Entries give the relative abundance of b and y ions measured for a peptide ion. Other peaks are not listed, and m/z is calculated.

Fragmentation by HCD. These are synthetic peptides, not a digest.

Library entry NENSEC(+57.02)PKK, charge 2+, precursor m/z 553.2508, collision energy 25
	147.113   22 [y(1)]
	244.093   39 [b(2)]
	372.261   12 [y(3)]
	431.708   12 [y(7)^2+]
	496.229   29 [y(8)^2+]
	532.291   13 [y(4)]
	661.334   11 [y(5)]
	748.366   32 [y(6)]
	862.409   100 [y(7)]

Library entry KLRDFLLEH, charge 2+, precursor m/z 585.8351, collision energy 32
	156.077   100 [y(1)]
	285.119   8 [y(2)]
	387.237   1 [b(6)^2+]
	398.203   2 [y(3)]
	398.287   1 [b(3)]
	443.779   2 [b(7)^2+]
	508.300   2 [b(8)^2+]
	511.287   1 [y(4)]
	513.314   3 [b(4)]
	658.356   1 [y(5)]
	660.383   2 [b(5)]
	773.467   9 [b(6)]
	886.551   14 [b(7)]
	929.484   2 [y(7)]
	1015.594   40 [b(8)]

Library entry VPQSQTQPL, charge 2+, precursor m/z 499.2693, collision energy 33
	132.102   15 [y(1)]
	197.128   3 [b(2)]
	229.155   100 [y(2)]
	325.187   5 [b(3)]
	412.219   5 [b(4)]
	458.261   2 [y(4)]
	540.278   9 [b(5)]
	641.325   8 [b(6)]
	769.384   14 [b(7)]
	866.437   2 [b(8)]

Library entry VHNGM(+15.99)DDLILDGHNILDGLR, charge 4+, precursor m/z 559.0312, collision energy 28
	175.119   2 [y(1)]
	237.135   2 [b(2)]
	278.121   1 [b(5)^2+]
	335.634   3 [b(6)^2+]
	345.224   8 [y(3)]
	351.178   1 [b(3)]
	393.148   15 [b(7)^2+]
	408.223   3 [y(11)^3+]
	445.917   3 [y(12)^3+]
	449.690   7 [b(8)^2+]
	460.251   9 [y(4)]
	469.264   4 [y(8)^2+]
	497.775   12 [y(9)^2+]
	506.232   2 [b(9)^2+]
	555.289   31 [y(10)^2+]
	573.336   8 [y(5)]
	611.831   100 [y(11)^2+]
	668.373   41 [y(12)^2+]
	670.261   3 [b(6)]
	686.420   3 [y(6)]
	724.915   8 [y(13)^2+]
	774.349   3 [b(14)^2+]
	782.428   2 [y(14)^2+]
	785.288   25 [b(7)]
	800.462   6 [y(7)]
	830.891   2 [b(15)^2+]
	839.942   1 [y(15)^2+]
	898.372   30 [b(8)]
	994.543   1 [y(9)]
	1011.456   4 [b(9)]
	1109.570   2 [y(10)]
	1222.654   1 [y(11)]

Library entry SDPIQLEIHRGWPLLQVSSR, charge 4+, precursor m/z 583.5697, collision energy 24
	175.119   7 [y(1)]
	203.066   31 [b(2)]
	224.629   9 [y(4)^2+]
	288.659   11 [y(5)^2+]
	345.201   13 [y(6)^2+]
	349.183   56 [y(3)]
	448.251   100 [y(4)]
	478.249   6 [b(12)^3+]
	510.600   8 [b(13)^3+]
	576.310   77 [y(5)]
	678.053   8 [y(17)^3+]
	689.394   18 [y(6)]
	710.404   64 [y(18)^3+]
	716.870   17 [b(12)^2+]
	718.399   11 [y(12)^2+]
	748.746   6 [y(19)^3+]
	821.939   62 [b(14)^2+]
	839.463   10 [y(14)^2+]
	878.481   48 [b(15)^2+]
	942.510   29 [b(16)^2+]
	960.034   9 [y(16)^2+]

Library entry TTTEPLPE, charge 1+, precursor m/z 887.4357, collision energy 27
	148.060   1 [y(1)]
	203.103   4 [b(2)]
	245.113   100 [y(2)]
	304.150   2 [b(3)]
	358.197   3 [y(3)]
	433.193   22 [b(4)]
	455.250   69 [y(4)]
	530.246   14 [b(5)]
	584.293   4 [y(5)]
	643.330   50 [b(6)]
	685.340   2 [y(6)]
	740.383   2 [b(7)]
	786.388   1 [y(7)]

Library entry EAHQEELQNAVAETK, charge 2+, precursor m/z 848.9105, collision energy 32
	248.160   75 [y(2)]
	338.146   72 [b(3)]
	448.240   64 [y(4)]
	466.204   46 [b(4)]
	547.309   41 [y(5)]
	575.760   46 [b(10)^2+]
	595.247   30 [b(5)]
	748.871   100 [y(13)^2+]
	965.432   29 [b(8)]
	1150.512   31 [b(10)]
	1231.616   80 [y(11)]
	1359.675   46 [y(12)]

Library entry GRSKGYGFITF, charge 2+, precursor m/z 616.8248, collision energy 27
	166.086   24 [y(1)]
	214.130   3 [b(2)]
	267.134   100 [y(2)]
	301.162   1 [b(3)]
	325.174   1 [b(6)^2+]
	353.685   2 [b(7)^2+]
	380.218   5 [y(3)]
	427.219   55 [b(8)^2+]
	429.257   10 [b(4)]
	483.761   88 [b(9)^2+]
	486.278   6 [b(5)]
	510.263   2 [y(9)^2+]
	527.286   1 [y(4)]
	534.285   55 [b(10)^2+]
	588.314   1 [y(10)^2+]
	649.342   13 [b(6)]
	706.363   9 [b(7)]
	747.371   1 [y(6)]
	804.393   1 [y(7)]
	853.432   38 [b(8)]
	932.488   1 [y(8)]
	966.516   49 [b(9)]
	1019.520   1 [y(9)]
	1067.563   4 [b(10)]

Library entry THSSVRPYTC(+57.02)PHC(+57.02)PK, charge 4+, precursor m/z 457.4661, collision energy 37
	147.113   37 [y(1)]
	239.114   100 [b(2)]
	244.166   47 [y(2)]
	271.131   7 [y(4)^2+]
	319.658   23 [y(5)^2+]
	326.146   3 [b(3)]
	383.204   3 [b(7)^2+]
	387.172   15 [y(9)^3+]
	404.196   73 [y(3)]
	464.735   19 [b(8)^2+]
	501.239   3 [y(12)^3+]
	515.259   9 [b(9)^2+]
	530.250   9 [y(13)^3+]
	541.255   36 [y(4)]
	580.255   4 [y(9)^2+]
	595.275   3 [b(10)^2+]
	638.308   62 [y(5)]
	751.356   6 [y(12)^2+]
	798.339   8 [y(6)]
	899.386   9 [y(7)]

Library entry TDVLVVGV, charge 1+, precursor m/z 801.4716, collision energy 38
	118.086   1 [y(1)]
	175.108   3 [y(2)]
	217.082   34 [b(2)]
	274.176   1 [y(3)]
	316.150   100 [b(3)]
	429.234   22 [b(4)]
	528.303   3 [b(5)]

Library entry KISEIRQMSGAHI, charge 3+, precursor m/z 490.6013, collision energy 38
	132.102   18 [y(1)]
	165.113   1 [b(3)^2+]
	242.186   9 [b(2)]
	269.161   100 [y(2)]
	329.218   2 [b(3)]
	340.198   8 [y(3)]
	397.219   6 [y(4)]
	428.256   1 [b(7)^2+]
	450.229   6 [y(8)^2+]
	458.261   2 [b(4)]
	484.251   8 [y(5)]
	506.771   17 [y(9)^2+]
	537.292   1 [b(9)^2+]
	565.803   6 [b(10)^2+]
	571.293   3 [y(10)^2+]
	601.322   6 [b(11)^2+]
	614.809   51 [y(11)^2+]
	671.351   19 [y(12)^2+]
	743.350   2 [y(7)]
	899.452   3 [y(8)]
	1130.599   3 [b(10)]
	1141.578   1 [y(10)]
	1201.636   4 [b(11)]
	1228.610   2 [y(11)]